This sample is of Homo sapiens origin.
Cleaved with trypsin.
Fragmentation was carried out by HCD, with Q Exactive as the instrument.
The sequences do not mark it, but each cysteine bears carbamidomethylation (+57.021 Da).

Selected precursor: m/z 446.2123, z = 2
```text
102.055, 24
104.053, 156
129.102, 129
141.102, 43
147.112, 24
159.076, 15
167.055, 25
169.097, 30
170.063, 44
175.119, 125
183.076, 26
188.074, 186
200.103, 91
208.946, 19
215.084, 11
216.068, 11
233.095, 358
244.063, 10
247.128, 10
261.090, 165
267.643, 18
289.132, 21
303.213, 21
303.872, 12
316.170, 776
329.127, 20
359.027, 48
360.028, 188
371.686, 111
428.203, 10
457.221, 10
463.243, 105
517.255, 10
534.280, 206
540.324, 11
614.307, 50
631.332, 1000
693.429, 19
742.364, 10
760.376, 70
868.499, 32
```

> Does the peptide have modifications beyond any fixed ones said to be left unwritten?
Nope.

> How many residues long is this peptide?
Its length is 7 residues.

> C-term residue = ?
Arginine (R)

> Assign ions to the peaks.
631.332 y5, 316.170 y5^2+, 233.095 a2, 534.280 y4, 261.090 b2, 104.053 imm M, 175.119 y1, 371.686 y6-H2O^2+, 463.243 y3, 760.376 y6, 614.307 y5-NH3, 141.102 internal PA-CO, 169.097 internal PA, 102.055 imm E, 303.213 y2, 289.132 internal CK, 329.127 internal PAC, 267.643 y4^2+, 457.221 internal PACK, 517.255 y4-NH3, 742.364 y6-H2O

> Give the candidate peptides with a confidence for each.
MEPACKR (99%)